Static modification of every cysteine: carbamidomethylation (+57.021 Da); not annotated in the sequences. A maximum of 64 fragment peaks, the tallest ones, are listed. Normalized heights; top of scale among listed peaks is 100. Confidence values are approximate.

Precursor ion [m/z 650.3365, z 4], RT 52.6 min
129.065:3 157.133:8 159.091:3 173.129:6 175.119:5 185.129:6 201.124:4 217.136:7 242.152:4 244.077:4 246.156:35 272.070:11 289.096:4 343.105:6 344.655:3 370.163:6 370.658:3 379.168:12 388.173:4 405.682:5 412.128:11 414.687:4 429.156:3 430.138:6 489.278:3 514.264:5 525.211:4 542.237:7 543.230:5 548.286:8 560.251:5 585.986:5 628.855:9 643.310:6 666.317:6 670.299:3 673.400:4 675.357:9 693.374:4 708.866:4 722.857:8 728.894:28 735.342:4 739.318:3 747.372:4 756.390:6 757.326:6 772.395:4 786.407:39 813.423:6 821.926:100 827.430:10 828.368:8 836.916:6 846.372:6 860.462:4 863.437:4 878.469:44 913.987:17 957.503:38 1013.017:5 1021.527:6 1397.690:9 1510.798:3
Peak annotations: 821.926 y15²⁺, 878.469 y16²⁺, 786.407 y14²⁺, 246.156 y2, 728.894 y13²⁺, 913.987 y17²⁺, 412.128 b4-H2O, 272.070 b2, 628.855 y11²⁺, 157.133 int. AI-CO, 548.286 y15³⁺, 343.105 b3, 185.129 int. AI, 430.138 b4, 813.423 y15-NH3²⁺, 173.129 int. SL-CO, 543.230 b5, 585.986 y16³⁺, 175.119 y1, 693.374 y12²⁺, 201.124 int. SL, 244.077 a2, 673.400 y6, 525.211 b5-H2O, 489.278 y4
Rank 1: [Gln->pyro-Glu]-QCASLQTAIADAEQRGELALKDAR
How sure: fairly high, 90%
Molecular formula: C107H180N34O39S
Monoisotopic mass: 2597.2868 Da
Bond coverage: 15 of 23
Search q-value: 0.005
From protein: Keratin, type II cytoskeletal 75 (KRT75, Q08D91)
Residues: 383-406
Protein's organism: Bos taurus

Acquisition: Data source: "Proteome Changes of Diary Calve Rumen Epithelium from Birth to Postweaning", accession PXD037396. Organism(s): Bos taurus. Sample details: strain: Holstein; material: rumen epithelium. Cleavage enzyme: trypsin. Instrument: Q Exactive HF (fragmentation by HCD).